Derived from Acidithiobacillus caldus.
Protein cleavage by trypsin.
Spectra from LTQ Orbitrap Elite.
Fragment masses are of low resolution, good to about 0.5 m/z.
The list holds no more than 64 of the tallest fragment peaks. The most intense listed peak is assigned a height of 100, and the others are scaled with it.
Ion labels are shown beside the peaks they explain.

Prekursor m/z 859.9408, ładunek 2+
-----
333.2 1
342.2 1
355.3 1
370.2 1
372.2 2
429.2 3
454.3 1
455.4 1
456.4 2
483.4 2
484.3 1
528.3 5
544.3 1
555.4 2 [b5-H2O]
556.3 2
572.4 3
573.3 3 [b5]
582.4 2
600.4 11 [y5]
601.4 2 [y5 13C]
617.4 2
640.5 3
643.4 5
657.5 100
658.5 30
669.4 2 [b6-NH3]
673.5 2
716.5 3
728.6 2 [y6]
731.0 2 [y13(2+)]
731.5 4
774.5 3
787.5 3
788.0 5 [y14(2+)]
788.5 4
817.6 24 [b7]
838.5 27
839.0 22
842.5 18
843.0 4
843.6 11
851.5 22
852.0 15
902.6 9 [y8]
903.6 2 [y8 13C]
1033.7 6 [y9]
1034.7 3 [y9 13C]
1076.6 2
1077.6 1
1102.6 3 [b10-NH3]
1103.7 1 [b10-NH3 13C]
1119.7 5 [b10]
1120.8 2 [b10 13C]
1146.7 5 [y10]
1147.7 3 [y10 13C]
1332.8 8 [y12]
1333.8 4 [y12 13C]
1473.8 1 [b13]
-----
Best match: [Carbamyl]-TNKGELMSSKPQEVK
Probability correct: 85%
PTMs: carbamylation on the N-terminus
Elemental formula: C71H123N21O26S
Precursor error: +0.1 ppm
Explained intensity: 26%
Measured neutral mass: 1717.867 Da